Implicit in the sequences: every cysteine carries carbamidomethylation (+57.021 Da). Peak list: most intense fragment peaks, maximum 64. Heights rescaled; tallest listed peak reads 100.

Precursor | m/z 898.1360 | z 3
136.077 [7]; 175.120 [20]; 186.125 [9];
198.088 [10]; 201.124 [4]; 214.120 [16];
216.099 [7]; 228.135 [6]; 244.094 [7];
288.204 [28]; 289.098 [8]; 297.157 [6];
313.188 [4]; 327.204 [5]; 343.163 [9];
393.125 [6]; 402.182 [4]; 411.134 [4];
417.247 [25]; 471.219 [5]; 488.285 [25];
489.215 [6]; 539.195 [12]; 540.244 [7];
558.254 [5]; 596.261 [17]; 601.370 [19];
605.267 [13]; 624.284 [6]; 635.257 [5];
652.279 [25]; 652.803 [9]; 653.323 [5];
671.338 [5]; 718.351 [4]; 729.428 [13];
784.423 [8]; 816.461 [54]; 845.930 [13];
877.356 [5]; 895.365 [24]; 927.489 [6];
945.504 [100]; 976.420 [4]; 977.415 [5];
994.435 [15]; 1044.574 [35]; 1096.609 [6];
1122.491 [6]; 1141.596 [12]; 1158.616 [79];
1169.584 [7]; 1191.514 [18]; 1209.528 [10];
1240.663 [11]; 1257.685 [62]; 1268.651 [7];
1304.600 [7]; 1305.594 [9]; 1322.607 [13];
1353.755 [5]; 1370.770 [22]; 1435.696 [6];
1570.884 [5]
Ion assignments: 175.120 (y1 +R); 288.204 (y2 +I); 417.247 (y3 +E); 488.285 (y4 +A); 601.370 (y5 +L); 729.428 (y6 +Q); 816.461 (y7 +S); 945.504 (y8 +E); 1044.574 (y9 +V); 1158.616 (y10 +N); 1257.685 (y11 +V); 1370.770 (y12 +I); 1570.884 (y14 +SL); 411.134 (b3 +YSC); 539.195 (b4 +Q); 652.279 (b5 +L); 895.365 (b7 +N(deam)Q); 994.435 (b8 +V); 1122.491 (b9 +Q); 1209.528 (b10 +S); 1322.607 (b11 +L); 1435.696 (b12 +I); 927.489 (y8-18); 1141.596 (y10-17); 1240.663 (y11-17); 1353.755 (y12-17); 393.125 (b3-18); 635.257 (b5-17); 877.356 (b7-18); 976.420 (b8-18); 977.415 (b8-17); 1191.514 (b10-18); 1304.600 (b11-18); 1305.594 (b11-17); 624.284 (a5); 186.125 (internal VN-28); 198.088 (internal QS-18); 201.124 (internal SL); 214.120 (internal VN); 216.099 (internal QS); 228.135 (internal QV); 244.094 (internal N(deam)Q); 289.098 (internal CQ); 313.188 (internal VNV); 327.204 (internal IVN); 343.163 (internal N(deam)QV); 402.182 (internal CQL); 471.219 (internal N(deam)QVQ); 489.215 (internal SCQL); 136.077 (Y immonium)
Best candidate: YSCQLN(deam)QVQSLIVNVESQLAEIR 75% / YSCQLNQ(deam)VQSLIVNVESQLAEIR 10%
Neutral mass: 2691.386 Da

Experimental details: Proteins were digested with trypsin. Recorded with HCD fragmentation (instrument: Orbitrap Fusion Lumos).